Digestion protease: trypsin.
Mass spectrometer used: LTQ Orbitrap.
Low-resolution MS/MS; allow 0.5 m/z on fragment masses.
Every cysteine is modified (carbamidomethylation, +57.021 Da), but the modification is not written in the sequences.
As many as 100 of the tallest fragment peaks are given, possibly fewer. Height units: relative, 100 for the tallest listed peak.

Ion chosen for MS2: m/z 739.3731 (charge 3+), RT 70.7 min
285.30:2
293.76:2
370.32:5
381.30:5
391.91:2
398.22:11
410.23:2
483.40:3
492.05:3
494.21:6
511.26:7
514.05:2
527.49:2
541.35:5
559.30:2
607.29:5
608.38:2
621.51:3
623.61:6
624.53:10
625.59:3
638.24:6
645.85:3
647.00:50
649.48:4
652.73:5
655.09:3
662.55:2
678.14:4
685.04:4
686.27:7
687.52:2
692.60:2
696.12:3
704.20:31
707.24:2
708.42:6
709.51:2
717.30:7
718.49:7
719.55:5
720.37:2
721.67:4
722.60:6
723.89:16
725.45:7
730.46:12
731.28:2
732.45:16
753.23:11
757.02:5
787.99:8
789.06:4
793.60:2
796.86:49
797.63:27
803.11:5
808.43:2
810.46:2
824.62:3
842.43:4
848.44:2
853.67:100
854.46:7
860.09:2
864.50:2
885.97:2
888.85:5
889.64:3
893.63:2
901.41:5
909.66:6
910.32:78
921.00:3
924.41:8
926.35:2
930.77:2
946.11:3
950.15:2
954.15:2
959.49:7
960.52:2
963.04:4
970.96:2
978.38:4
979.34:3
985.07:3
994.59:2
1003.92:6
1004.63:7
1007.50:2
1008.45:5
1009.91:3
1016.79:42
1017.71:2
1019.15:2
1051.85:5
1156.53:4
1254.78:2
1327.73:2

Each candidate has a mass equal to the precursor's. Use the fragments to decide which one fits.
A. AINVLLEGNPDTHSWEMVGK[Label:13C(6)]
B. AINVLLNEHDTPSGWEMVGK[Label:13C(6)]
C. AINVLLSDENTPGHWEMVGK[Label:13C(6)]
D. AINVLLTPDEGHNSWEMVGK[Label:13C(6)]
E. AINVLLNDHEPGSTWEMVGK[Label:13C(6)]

A: AINVLLEGNPDTHSWEMVGK[Label:13C(6)]. Matched b and y ions stand at 23 for A, 15 for B, 16 for C, 17 for D and 15 for E.

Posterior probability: 99%
Annotation: 398.22 b4, 624.53 b6, 625.59 b6 13C, 647.00 y11^2+, 704.20 y12^2+, 732.45 y13^2+, 753.23 b7, 796.86 y14^2+, 810.46 b8, 842.43 y7, 853.67 y15^2+, 910.32 y16^2+, 924.41 b9, 1016.79 y18^2+